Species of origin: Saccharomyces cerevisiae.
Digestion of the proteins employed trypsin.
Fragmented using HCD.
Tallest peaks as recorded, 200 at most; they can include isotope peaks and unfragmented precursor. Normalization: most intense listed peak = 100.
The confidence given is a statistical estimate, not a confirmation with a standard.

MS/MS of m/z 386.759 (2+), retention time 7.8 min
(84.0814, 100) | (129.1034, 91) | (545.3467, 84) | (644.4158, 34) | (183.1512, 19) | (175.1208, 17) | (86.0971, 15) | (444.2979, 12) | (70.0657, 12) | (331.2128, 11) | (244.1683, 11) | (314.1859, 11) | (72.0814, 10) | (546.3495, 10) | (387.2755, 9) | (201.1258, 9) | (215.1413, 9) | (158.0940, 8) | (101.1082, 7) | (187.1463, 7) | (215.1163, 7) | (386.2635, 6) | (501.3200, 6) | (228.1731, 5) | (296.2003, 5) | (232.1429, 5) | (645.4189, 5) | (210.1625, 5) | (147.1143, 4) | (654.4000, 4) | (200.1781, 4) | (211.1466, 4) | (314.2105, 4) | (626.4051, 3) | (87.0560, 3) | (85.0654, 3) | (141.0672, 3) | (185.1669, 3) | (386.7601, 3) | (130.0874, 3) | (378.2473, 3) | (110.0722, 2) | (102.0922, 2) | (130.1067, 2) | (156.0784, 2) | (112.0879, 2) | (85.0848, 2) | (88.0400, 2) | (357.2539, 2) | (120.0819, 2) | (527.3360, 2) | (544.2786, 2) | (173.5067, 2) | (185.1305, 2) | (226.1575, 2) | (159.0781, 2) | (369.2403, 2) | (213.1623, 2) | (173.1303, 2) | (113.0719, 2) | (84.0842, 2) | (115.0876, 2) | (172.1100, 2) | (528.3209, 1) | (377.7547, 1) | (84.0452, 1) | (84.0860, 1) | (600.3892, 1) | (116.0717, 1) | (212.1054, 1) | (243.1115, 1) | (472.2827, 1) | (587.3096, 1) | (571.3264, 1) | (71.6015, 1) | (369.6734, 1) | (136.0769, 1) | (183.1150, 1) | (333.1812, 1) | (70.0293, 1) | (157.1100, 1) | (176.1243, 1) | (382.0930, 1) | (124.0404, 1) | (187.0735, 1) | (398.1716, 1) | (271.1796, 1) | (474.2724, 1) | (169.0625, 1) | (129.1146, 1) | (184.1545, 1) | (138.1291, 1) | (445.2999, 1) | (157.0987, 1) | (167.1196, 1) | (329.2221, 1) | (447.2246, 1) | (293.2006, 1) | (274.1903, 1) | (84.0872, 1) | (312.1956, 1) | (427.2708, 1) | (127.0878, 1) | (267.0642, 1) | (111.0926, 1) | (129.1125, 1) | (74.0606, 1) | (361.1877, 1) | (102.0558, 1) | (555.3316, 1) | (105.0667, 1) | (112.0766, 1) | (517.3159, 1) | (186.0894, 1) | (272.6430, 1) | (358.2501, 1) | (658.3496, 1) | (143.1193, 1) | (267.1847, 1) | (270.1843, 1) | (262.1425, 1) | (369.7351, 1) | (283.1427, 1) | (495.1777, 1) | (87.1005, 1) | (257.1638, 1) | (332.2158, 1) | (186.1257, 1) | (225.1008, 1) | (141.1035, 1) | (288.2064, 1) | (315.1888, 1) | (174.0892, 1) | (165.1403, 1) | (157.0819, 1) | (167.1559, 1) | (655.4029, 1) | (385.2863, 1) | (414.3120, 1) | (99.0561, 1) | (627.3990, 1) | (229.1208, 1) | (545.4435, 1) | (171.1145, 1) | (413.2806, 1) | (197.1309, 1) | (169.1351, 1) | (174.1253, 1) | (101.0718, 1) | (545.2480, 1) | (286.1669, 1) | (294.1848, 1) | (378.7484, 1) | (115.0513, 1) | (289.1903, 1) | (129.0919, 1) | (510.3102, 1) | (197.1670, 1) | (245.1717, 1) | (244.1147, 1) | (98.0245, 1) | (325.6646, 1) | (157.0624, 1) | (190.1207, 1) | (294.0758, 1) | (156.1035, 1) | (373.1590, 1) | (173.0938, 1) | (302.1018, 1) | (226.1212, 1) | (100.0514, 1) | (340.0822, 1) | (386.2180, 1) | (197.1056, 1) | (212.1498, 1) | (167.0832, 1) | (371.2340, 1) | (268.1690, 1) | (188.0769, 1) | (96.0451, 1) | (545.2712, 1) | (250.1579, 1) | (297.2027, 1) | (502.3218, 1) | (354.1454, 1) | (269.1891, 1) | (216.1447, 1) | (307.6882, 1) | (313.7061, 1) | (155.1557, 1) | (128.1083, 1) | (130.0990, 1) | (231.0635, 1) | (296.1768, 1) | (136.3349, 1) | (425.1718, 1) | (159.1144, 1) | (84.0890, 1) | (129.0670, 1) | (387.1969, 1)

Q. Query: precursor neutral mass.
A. 771.503 Da. Working: subtract the proton mass 1.00728 from the m/z, then multiply by 2.

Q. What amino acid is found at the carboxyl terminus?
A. The residue is arginine (R).

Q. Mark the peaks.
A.
175.1208,y1 +R
232.1429,y2 +G
331.2128,y3 +V
444.2979,y4 +I
545.3467,y5 +T
644.4158,y6 +V
228.1731,b2 +KV
329.2221,b3 +T
157.1100,y1-H2O
158.0940,y1-NH3
215.1163,y2-NH3
314.1859,y3-NH3
427.2708,y4-NH3
527.3360,y5-H2O
528.3209,y5-NH3
626.4051,y6-H2O
313.7061,y6-H2O²⁺
210.1625,b2-H2O
211.1466,b2-NH3
312.1956,b3-NH3
101.1082,a1
200.1781,a2
377.7547,p-H2O²⁺
378.2473,p-NH3²⁺
386.7601,p²⁺
129.1034,internal VG-CO
157.0987,internal VG
173.1303,internal VT-CO
183.1150,internal VT-H2O
185.1669,internal IV-CO
187.1463,internal TI-CO
197.1309,internal TI-H2O
201.1258,internal VT
213.1623,internal IV
215.1413,internal TI
270.1843,internal IVG
296.2003,internal VTI-H2O
314.2105,internal VTI
371.2340,internal TIVG
413.2806,internal VTIV
72.0814,immonium V
74.0606,immonium T
84.0814,immonium K-NH3
86.0971,immonium L/I
112.0879,immonium R-NH3
129.1146,immonium R
87.1005,immonium L/I 13C
176.1243,y1 13C
212.1498,b2-NH3 13C
216.1447,internal TI 13C
297.2027,internal VTI-H2O 13C
315.1888,y3-NH3 13C
332.2158,y3 13C
378.7484,p-NH3²⁺ 13C
445.2999,y4 13C
546.3495,y5 13C
645.4189,y6 13C

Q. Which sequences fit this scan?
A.
1. KVTIVGR: very high, 99%